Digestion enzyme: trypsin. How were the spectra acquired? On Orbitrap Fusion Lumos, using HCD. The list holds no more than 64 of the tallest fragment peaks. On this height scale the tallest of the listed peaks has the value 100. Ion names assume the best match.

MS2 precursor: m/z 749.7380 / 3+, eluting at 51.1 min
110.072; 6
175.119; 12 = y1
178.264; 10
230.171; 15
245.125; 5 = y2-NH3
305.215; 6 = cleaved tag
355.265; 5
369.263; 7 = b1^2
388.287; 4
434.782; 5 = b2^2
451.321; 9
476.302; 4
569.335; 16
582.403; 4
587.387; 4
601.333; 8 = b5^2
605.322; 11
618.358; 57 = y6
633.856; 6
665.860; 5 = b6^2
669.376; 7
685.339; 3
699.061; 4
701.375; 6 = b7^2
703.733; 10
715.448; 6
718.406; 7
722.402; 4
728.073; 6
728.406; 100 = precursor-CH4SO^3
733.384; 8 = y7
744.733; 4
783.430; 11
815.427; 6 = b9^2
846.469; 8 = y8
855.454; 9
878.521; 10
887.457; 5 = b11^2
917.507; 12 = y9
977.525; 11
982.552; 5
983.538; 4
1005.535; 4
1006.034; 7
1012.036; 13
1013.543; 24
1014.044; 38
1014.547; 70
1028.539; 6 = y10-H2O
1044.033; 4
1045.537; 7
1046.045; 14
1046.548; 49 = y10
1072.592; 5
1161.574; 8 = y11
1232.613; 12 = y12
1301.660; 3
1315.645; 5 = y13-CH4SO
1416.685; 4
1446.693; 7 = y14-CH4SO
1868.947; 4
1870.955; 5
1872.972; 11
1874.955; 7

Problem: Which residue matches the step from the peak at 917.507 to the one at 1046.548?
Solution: Taking the difference yields 129.041, in agreement with glutamate (E), residue mass 129.043.

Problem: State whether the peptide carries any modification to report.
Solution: Yes, the following: a TMTpro tag on the N-terminus, a TMTpro tag on K1 and oxidation on M3.

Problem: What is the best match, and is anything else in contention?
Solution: (+304.21)-K(+304.21)MM(+15.99)ADEALDSGLVSR
ID confidence: very likely
Next best: (+304.21)-K(+304.21)M(+15.99)MADEALDSGLVSR (long shot)
The site of the modification is ambiguous.

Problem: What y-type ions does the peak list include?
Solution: y1, y6, y7, y8, y9, y10, y11 and y12.

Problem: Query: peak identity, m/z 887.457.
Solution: The ion b11^2 gives the peak at m/z 887.457; it corresponds to the first 11 residues (KMMADEALDSG), charge 2+.

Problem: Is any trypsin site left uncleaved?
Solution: 1 left uncut: after K1.

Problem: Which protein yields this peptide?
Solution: Delta(3,5)-Delta(2,4)-dienoyl-CoA isomerase, mitochondrial (Ech1, O35459), residues 230 to 244.